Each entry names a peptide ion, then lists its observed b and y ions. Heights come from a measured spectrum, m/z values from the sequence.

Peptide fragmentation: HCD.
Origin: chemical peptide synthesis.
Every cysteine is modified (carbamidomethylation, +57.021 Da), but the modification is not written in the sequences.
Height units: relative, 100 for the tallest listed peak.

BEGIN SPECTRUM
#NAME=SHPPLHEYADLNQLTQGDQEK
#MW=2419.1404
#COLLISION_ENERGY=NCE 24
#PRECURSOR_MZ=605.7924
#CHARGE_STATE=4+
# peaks
  [147.113,3] [y1]
  [225.098,46] [b2]
  [276.155,2] [y2]
  [322.151,1] [b3]
  [335.177,1] [b6^2+]
  [352.664,5] [y6^2+]
  [383.177,1] [b10^3+]
  [399.698,4] [b7^2+]
  [403.188,14] [y7^2+]
  [404.214,3] [y3]
  [420.872,2] [b11^3+]
  [458.886,19] [b12^3+]
  [459.730,4] [y8^2+]
  [481.230,4] [b8^2+]
  [501.572,14] [b13^3+]
  [516.749,5] [b9^2+]
  [519.241,6] [y4]
  [523.759,1] [y9^2+]
  [532.288,1] [b5]
  [539.267,3] [b14^3+]
  [572.950,14] [b15^3+]
  [574.262,58] [b10^2+]
  [576.262,37] [y5]
  [630.804,40] [b11^2+]
  [634.643,2] [b17^3+]
  [669.347,1] [b6]
  [687.826,43] [b12^2+]
  [694.836,1] [y12^2+]
  [704.321,35] [y6]
  [715.671,1] [b19^3+]
  [730.355,1] [y13^2+]
  [751.855,82] [b13^2+]
  [798.389,1] [b7]
  [805.369,100] [y7]
  [808.397,10] [b14^2+]
  [858.921,3] [b15^2+]
  [918.453,17] [y8]
  [961.453,1] [b8]
  [1032.490,1] [b9]
  [1046.511,1] [y9]
  [1147.517,2] [b10]
  [1260.601,1] [b11]
  [1374.644,1] [b12]
END SPECTRUM

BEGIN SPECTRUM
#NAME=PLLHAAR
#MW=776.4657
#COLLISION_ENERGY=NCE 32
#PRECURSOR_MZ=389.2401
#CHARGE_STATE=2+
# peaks
  [175.119,25] [y1]
  [211.144,60] [b2]
  [227.630,48] [y4^2+]
  [246.156,6] [y2]
  [284.172,15] [y5^2+]
  [317.193,36] [y3]
  [324.228,4] [b3]
  [340.714,9] [y6^2+]
  [454.252,84] [y4]
  [461.287,1] [b4]
  [567.336,100] [y5]
  [680.420,50] [y6]
END SPECTRUM

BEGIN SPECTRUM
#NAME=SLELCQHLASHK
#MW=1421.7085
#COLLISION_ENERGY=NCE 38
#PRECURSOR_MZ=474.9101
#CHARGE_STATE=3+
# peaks
  [147.113,100] [y1]
  [201.123,82] [b2]
  [284.172,61] [y2]
  [330.166,9] [b3]
  [371.204,23] [y3]
  [442.241,31] [y4]
  [443.250,7] [b4]
  [490.740,26] [y8^2+]
  [491.245,13] [b8^2+]
  [547.282,22] [y9^2+]
  [555.325,36] [y5]
  [611.803,7] [y10^2+]
  [692.384,45] [y6]
  [820.442,11] [y7]
  [980.473,21] [y8]
  [981.482,13] [b8]
END SPECTRUM

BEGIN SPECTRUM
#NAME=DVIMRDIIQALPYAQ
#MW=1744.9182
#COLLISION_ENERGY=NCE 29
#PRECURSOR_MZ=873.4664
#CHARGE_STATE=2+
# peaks
  [147.076,11] [y1]
  [215.103,1] [b2]
  [218.114,22] [y2]
  [328.187,1] [b3]
  [381.177,5] [y3]
  [478.230,81] [y4]
  [478.765,2] [b8^2+]
  [542.795,8] [b9^2+]
  [578.313,14] [b10^2+]
  [591.314,8] [y5]
  [615.328,2] [b5]
  [634.855,2] [b11^2+]
  [662.351,1] [y6]
  [730.355,2] [b6]
  [790.409,2] [y7]
  [843.439,5] [b7]
  [903.493,1] [y8]
  [956.523,10] [b8]
  [1084.582,9] [b9]
  [1155.619,22] [b10]
  [1268.703,100] [b11]
  [1418.746,1] [y12]
  [1528.819,5] [b13]
  [1599.856,4] [b14]
END SPECTRUM

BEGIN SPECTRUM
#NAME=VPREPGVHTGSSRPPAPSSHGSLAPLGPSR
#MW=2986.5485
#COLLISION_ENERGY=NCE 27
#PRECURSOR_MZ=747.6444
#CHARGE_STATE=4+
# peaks
  [175.119,9] [y1]
  [313.685,10] [y6^2+]
  [416.225,8] [y4]
  [436.741,30] [b8^2+]
  [482.272,9] [b4]
  [487.264,17] [b9^2+]
  [546.301,11] [y11^2+]
  [589.817,5] [y12^2+]
  [626.362,84] [y6]
  [632.994,8] [b19^3+]
  [633.333,4] [y13^2+]
  [672.352,5] [y21^3+]
  [678.680,36] [b20^3+]
  [680.858,16] [b13^2+]
  [681.860,7] [y14^2+]
  [697.399,37] [y7]
  [697.688,29] [b21^3+]
  [717.378,5] [y15^2+]
  [726.698,43] [b22^3+]
  [735.415,18] [b7]
  [751.721,15] [y23^3+]
  [764.393,41] [b23^3+]
  [788.072,100] [b24^3+]
  [810.483,17] [y8]
  [813.429,9] [b16^2+]
  [814.431,15] [y17^2+]
  [836.102,12] [y26^3+]
  [858.117,5] [b26^3+]
  [897.515,18] [y9]
  [905.471,8] [b18^2+]
  [935.998,4] [y19^2+]
  [948.987,21] [b19^2+]
  [954.537,44] [y10]
  [1008.024,22] [y21^2+]
  [1058.548,25] [y22^2+]
  [1091.596,5] [y11]
  [1181.604,6] [b24^2+]
END SPECTRUM

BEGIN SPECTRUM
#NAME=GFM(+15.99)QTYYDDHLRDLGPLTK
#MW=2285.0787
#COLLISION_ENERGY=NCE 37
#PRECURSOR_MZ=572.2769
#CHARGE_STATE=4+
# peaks
  [147.113,60] [y1]
  [205.097,58] [b2]
  [229.652,3] [y4^2+]
  [248.160,84] [y2]
  [352.133,17] [b3]
  [361.245,7] [y3]
  [383.896,8] [y10^3+]
  [422.238,13] [y11^3+]
  [450.269,7] [y8^2+]
  [458.297,23] [y4]
  [460.581,5] [y12^3+]
  [506.811,18] [y9^2+]
  [514.935,15] [y13^3+]
  [569.290,11] [y14^3+]
  [575.341,78] [y10^2+]
  [581.239,7] [b5]
  [628.403,28] [y6]
  [632.854,51] [y11^2+]
  [680.316,3] [b17^3+]
  [690.367,76] [y12^2+]
  [743.430,8] [y7]
  [771.899,100] [y13^2+]
  [853.431,36] [y14^2+]
  [899.531,8] [y8]
  [903.955,23] [y15^2+]
  [1012.615,7] [y9]
  [1149.674,6] [y10]
  [1264.701,2] [y11]
  [1379.728,3] [y12]
END SPECTRUM

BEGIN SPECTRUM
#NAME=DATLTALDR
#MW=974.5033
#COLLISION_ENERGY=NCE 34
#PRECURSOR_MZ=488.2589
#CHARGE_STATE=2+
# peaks
  [175.119,24] [y1]
  [187.071,25] [b2]
  [288.119,21] [b3]
  [288.161,1] [y5^2+]
  [290.146,5] [y2]
  [344.703,1] [y6^2+]
  [401.203,2] [b4]
  [474.267,31] [y4]
  [502.251,1] [b5]
  [575.315,100] [y5]
  [688.399,37] [y6]
  [789.446,22] [y7]
  [801.399,1] [b8]
END SPECTRUM

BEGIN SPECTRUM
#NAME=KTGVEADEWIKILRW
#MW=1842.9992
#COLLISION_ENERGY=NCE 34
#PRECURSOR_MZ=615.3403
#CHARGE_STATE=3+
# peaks
  [205.097,10] [y1]
  [230.150,11] [b2]
  [258.145,10] [b5^2+]
  [358.234,21] [y5^2+]
  [361.198,15] [y2]
  [386.240,3] [b4]
  [414.776,9] [y6^2+]
  [474.282,32] [y3]
  [507.816,13] [y7^2+]
  [515.282,4] [b5]
  [572.337,21] [y8^2+]
  [586.320,4] [b6]
  [587.366,70] [y4]
  [629.851,8] [y9^2+]
  [665.369,17] [y10^2+]
  [685.869,2] [b12^2+]
  [701.346,18] [b7]
  [715.461,100] [y5]
  [729.891,31] [y11^2+]
  [779.425,11] [y12^2+]
  [807.936,50] [y13^2+]
  [828.545,42] [y6]
  [830.389,28] [b8]
  [858.459,61] [y14^2+]
  [1014.625,16] [y7]
  [1016.468,15] [b9]
  [1129.552,7] [b10]
  [1143.667,10] [y8]
  [1258.694,11] [y9]
  [1329.731,9] [y10]
  [1458.774,3] [y11]
END SPECTRUM

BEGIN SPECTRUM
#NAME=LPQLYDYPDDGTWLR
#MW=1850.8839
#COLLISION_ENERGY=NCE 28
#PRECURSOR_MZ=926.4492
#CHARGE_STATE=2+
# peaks
  [175.119,7] [y1]
  [211.144,13] [b2]
  [288.203,4] [y2]
  [339.203,62] [b3]
  [452.287,37] [b4]
  [474.282,8] [y3]
  [480.233,2] [y8^2+]
  [561.764,1] [y9^2+]
  [575.330,1] [y4]
  [615.350,16] [b5]
  [632.352,34] [y5]
  [700.810,1] [y11^2+]
  [730.377,26] [b6]
  [747.378,17] [y6]
  [757.352,1] [y12^2+]
  [821.381,6] [y13^2+]
  [862.405,5] [y7]
  [869.907,84] [y14^2+]
  [893.440,14] [b7]
  [959.458,100] [y8]
  [990.493,1] [b8]
  [1105.520,3] [b9]
  [1122.521,52] [y9]
  [1220.547,4] [b10]
  [1237.548,49] [y10]
  [1378.616,1] [b12]
  [1400.612,52] [y11]
  [1513.696,25] [y12]
  [1564.695,1] [b13]
  [1641.754,10] [y13]
  [1738.807,1] [y14]
END SPECTRUM

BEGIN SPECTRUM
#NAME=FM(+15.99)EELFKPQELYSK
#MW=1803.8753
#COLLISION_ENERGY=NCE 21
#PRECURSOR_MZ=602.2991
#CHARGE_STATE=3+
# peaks
  [147.113,2] [y1]
  [234.145,2] [y2]
  [295.111,27] [b2]
  [397.208,1] [y3]
  [424.154,7] [b3]
  [432.727,12] [y7^2+]
  [471.225,1] [b7^2+]
  [496.774,7] [y8^2+]
  [510.292,2] [y4]
  [553.196,5] [b4]
  [570.308,11] [y9^2+]
  [626.850,15] [y10^2+]
  [639.335,1] [y5]
  [648.302,1] [b10^2+]
  [666.280,4] [b5]
  [691.372,17] [y11^2+]
  [704.844,1] [b11^2+]
  [755.893,100] [y12^2+]
  [786.376,1] [b12^2+]
  [813.349,5] [b6]
  [829.411,13] [y13^2+]
  [864.446,9] [y7]
  [941.444,1] [b7]
  [992.541,1] [y8]
END SPECTRUM

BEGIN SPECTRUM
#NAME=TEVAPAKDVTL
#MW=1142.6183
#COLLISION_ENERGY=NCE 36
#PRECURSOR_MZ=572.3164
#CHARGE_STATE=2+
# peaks
  [132.102,8] [y1]
  [231.098,100] [b2]
  [233.150,9] [y2]
  [330.166,23] [b3]
  [372.219,9] [y7^2+]
  [401.203,3] [b4]
  [407.737,1] [y8^2+]
  [447.245,1] [y4]
  [498.256,1] [b5]
  [569.293,1] [b6]
  [575.340,9] [y5]
  [646.377,3] [y6]
  [743.430,28] [y7]
  [812.415,5] [b8]
  [814.467,10] [y8]
  [911.483,3] [b9]
  [913.535,3] [y9]
  [1012.531,1] [b10]
END SPECTRUM

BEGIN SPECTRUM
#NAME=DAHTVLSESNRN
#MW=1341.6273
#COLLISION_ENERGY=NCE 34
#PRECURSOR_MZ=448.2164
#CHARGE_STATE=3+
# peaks
  [133.061,8] [y1]
  [187.071,2] [b2]
  [202.106,1] [y3^2+]
  [213.093,1] [b4^2+]
  [245.622,6] [y4^2+]
  [262.627,1] [b5^2+]
  [289.162,11] [y2]
  [319.169,1] [b6^2+]
  [324.130,28] [b3]
  [362.685,4] [b7^2+]
  [403.205,28] [y3]
  [425.178,45] [b4]
  [490.237,100] [y4]
  [524.246,39] [b5]
  [605.794,1] [b11^2+]
  [619.279,23] [y5]
  [637.330,12] [b6]
  [706.311,33] [y6]
  [724.362,3] [b7]
  [819.396,1] [y7]
  [853.405,1] [b8]
END SPECTRUM

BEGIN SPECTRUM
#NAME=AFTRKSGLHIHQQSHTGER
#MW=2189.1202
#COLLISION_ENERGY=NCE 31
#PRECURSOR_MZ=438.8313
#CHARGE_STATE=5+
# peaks
  [175.119,66] [y1]
  [361.183,75] [y3]
  [443.885,23] [y11^3+]
  [462.231,100] [y4]
  [499.780,42] [b9^2+]
  [540.253,78] [y9^2+]
  [572.296,37] [y15^3+]
  [596.794,25] [y10^2+]
  [599.290,51] [y5]
  [604.357,19] [b5]
  [686.322,47] [y6]
  [814.380,26] [y7]
  [942.439,23] [y8]
END SPECTRUM